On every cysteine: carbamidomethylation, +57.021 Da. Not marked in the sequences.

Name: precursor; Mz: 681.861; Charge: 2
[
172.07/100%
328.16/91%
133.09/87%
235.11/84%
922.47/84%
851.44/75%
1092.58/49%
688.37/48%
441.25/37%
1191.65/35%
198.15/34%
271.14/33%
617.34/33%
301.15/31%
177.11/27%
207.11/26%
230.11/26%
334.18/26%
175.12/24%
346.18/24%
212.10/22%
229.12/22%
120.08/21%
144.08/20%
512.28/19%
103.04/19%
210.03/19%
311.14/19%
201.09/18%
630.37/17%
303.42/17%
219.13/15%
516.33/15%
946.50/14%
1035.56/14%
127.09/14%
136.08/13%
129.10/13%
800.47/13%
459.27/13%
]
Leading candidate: [Carbamyl]-QVGLAYASAIGGGR (probable)
Modified residues: carbamylation on the N-terminus; Theoretical neutral mass: 1361.7052 Da; Matched intensity: 68%; Backbone bonds with an ion: 10 of 13; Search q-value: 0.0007; Organism: Candidatus Nitrospira; Precursor neutral mass: 1361.707 Da
Ions assigned:
[
172.07/100% b1
328.16/91% b3
133.09/87% unassigned
235.11/84% internal AY
922.47/84% y10
851.44/75% y9
1092.58/49% y12
688.37/48% y8
441.25/37% b4
1191.65/35% y13
198.15/34% unassigned
271.14/33% b2
617.34/33% y7
301.15/31% unassigned
177.11/27% unassigned
207.11/26% internal AY-CO
230.11/26% internal ASA
334.18/26% unassigned
175.12/24% y1
346.18/24% y4
212.10/22% internal ASA-H2O
229.12/22% unassigned
120.08/21% unassigned
144.08/20% a1
512.28/19% b5
103.04/19% unassigned
210.03/19% unassigned
311.14/19% b3-NH3
201.09/18% unassigned
630.37/17% unassigned
303.42/17% unassigned
219.13/15% unassigned
516.33/15% unassigned
946.50/14% unassigned
1035.56/14% y11
127.09/14% unassigned
136.08/13% immonium Y
129.10/13% unassigned
800.47/13% unassigned
459.27/13% y5
]

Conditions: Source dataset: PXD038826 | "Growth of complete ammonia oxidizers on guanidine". The sample was obtained from Candidatus Nitrospira inopinata. Proteomics of the comammox bacterium Nitrospira inopinata grown on guanidine or ammonium as sole substrate. The design compares protein expression between the two substrate treatments, with replicate cultures. Cleavage enzyme: trypsin. Tandem mass spectra were obtained on Q Exactive HF by means of HCD fragmentation.